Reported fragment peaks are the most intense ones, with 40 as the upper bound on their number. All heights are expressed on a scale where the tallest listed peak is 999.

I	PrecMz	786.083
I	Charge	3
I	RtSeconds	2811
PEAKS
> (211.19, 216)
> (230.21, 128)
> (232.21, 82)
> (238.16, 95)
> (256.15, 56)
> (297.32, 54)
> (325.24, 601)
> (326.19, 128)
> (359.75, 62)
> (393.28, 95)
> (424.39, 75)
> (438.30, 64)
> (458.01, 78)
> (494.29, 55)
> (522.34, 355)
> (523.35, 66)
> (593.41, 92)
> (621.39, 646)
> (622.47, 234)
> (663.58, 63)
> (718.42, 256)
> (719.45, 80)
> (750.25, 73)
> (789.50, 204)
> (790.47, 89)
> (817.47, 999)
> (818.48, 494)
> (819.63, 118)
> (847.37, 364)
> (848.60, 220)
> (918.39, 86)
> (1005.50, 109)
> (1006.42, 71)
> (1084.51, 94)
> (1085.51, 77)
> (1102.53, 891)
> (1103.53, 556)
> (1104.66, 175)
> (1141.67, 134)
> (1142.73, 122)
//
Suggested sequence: (+229.16)-YEVPVPLNIPSAPSSTNEGR
Reliability: near certain
Alternative assignments: none in contention
Modified residues: a TMT 6/10/11-plex tag on the N-terminus | Formula: C101[13C]4H167N26[15N]O34 | Calculated mass: 2355.2273 Da | Intensity explained: 75% | Cleavages seen: 13 of 19 | Protein match: Sucrase-isomaltase, intestinal (Mgam, A0A571BF69) | Stretches of unproven order: P6-N8, S14-T16, N17-E18, G19-R20
Ions assigned: y2+ (232.21) | y4++ (238.16) | y7+ (750.25) | y8+ (847.37) | y8++ (424.39) | y9+ (918.39) | y10+ (1005.50) | y11+ (1102.53) | b1+ (393.28) | b2+ (522.34) | b3+ (621.39) | b4+ (718.42) | b4++ (359.75) | b5+ (817.47) | b8+ (1141.67) | y11-H2O+ (1084.51) | a3+ (593.41) | a5+ (789.50) | b2+ iso1 (523.35) | b3+ iso1 (622.47) | b4+ iso1 (719.45) | b5+ iso1 (818.48) | y10+ iso1 (1006.42) | y11+ iso1 (1103.53) | b8+ iso1 (1142.73)

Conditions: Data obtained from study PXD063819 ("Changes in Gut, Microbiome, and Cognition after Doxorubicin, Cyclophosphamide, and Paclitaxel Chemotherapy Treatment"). The analysed material came from Mus musculus. The proteins had been digested by trypsin. Instrument: Orbitrap Eclipse. The fragment scans are low resolution (about ±0.5 m/z).